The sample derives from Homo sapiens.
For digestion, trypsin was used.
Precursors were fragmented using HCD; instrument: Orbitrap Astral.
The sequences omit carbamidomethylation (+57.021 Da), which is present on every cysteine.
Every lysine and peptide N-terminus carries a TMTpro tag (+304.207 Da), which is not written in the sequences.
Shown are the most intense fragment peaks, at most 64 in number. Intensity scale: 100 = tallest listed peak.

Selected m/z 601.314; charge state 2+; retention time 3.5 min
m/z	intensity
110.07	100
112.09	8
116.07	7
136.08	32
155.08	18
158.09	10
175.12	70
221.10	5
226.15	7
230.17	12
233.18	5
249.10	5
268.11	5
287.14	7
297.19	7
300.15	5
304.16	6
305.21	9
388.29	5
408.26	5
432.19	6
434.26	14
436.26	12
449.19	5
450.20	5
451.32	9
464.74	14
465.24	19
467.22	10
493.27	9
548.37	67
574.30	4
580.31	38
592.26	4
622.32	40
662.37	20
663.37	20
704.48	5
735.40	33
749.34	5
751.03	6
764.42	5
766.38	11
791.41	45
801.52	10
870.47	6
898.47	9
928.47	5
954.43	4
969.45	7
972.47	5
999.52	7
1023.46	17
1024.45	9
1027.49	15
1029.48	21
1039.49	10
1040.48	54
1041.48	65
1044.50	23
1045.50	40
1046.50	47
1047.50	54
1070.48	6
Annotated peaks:
175.12: y1 +R
304.16: y2 +E
467.22: y3 +Y
580.31: y4 +I
766.38: y6 +AD
436.26: b1 +M
622.32: b3 +AD
735.40: b4 +I
898.47: b5 +Y
158.09: y1-NH3
287.14: y2-NH3
450.20: y3-NH3
749.34: y6-NH3
408.26: a1
870.47: a5
300.15: internal-ADI
112.09: imm. R-NH3
136.08: imm. Y
305.21: cleaved tag
Best hit: MADIYER
Estimated confidence: tentative, 50%
Next best: MADIEYR - speculative, 25%
These differ by one swap of neighbours.
Precursor neutral mass: 1200.613 Da